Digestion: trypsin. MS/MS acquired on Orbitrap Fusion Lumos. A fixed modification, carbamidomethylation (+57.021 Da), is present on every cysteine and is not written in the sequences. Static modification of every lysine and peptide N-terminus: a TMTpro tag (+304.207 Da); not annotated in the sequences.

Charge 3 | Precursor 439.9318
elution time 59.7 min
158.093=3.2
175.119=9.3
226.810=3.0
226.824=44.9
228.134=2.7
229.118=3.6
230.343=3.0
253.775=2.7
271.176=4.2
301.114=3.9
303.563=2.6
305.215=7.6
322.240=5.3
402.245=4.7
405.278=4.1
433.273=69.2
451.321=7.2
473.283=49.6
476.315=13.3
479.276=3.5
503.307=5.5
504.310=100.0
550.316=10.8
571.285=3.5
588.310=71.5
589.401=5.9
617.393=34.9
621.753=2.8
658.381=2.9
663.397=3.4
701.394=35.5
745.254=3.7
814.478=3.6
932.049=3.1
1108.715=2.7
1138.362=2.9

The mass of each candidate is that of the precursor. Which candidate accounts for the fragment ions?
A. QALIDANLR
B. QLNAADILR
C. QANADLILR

A, QALIDANLR.

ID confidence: near certain, 99%
Identified fragments: 504.310 is b2 | 588.310 is y5 | 433.273 is b1 | 473.283 is y4 | 701.394 is y6 | 617.393 is b3 | 476.315 is a2 | 175.119 is y1 | 305.215 is cleaved tag | 589.401 is a3 | 402.245 is y3 | 271.176 is y2-NH3 | 405.278 is a1 | 301.114 is internal DAN | 814.478 is y7 | 229.118 is internal ID | 571.285 is y5-NH3 | 158.093 is y1-NH3 | 228.134 is internal NL